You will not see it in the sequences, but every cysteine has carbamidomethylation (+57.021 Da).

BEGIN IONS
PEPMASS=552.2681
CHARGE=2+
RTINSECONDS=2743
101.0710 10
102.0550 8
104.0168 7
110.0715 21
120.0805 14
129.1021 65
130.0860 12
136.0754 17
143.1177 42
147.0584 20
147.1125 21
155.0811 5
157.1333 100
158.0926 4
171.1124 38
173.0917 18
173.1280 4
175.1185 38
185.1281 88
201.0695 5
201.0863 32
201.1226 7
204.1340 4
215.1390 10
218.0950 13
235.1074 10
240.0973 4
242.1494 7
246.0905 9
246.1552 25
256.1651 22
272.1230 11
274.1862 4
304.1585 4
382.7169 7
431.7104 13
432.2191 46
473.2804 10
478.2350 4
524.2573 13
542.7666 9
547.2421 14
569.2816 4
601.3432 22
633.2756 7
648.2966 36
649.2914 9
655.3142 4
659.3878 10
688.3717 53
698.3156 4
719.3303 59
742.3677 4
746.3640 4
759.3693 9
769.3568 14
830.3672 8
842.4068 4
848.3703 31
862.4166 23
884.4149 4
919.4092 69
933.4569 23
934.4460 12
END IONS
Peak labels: 102.0550: Imm-E | 155.0811: internal AT-H2O | 157.1333: a2 | 158.0926: y1-NH3 | 173.0917: internal AT | 175.1185: y1 | 185.1281: b2 | 201.0863: internal AE | 246.1552: y2 | 256.1651: b3 | 272.1230: internal AEA | 432.2191: y4 | 547.2421: y5 | 648.2966: y6 | 719.3303: y7 | 830.3672: y8-H2O | 848.3703: y8 | 919.4092: y9
Best match: ALAEATN(+0.98)GEAR [99%]
Mods: deamidation on N7; Formula: C44H74N14O19; Precursor mass error: -3.5 ppm; Cleavages seen: 8 of 10; Organism: Homo sapiens; Stretches of unproven order: A1-L2, G8-E9

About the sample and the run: Taxon: Homo sapiens. Sample details: strain: primary erythroid progenitor (CFU-E) cells; material: whole cell lysate; clinical group: healthy donor; treatment: unstimulated, growth factor deprived; method: label-free LC-MS/MS, Q Exactive. Proteins were subjected to digestion with trypsin. Fragmentation was done with HCD.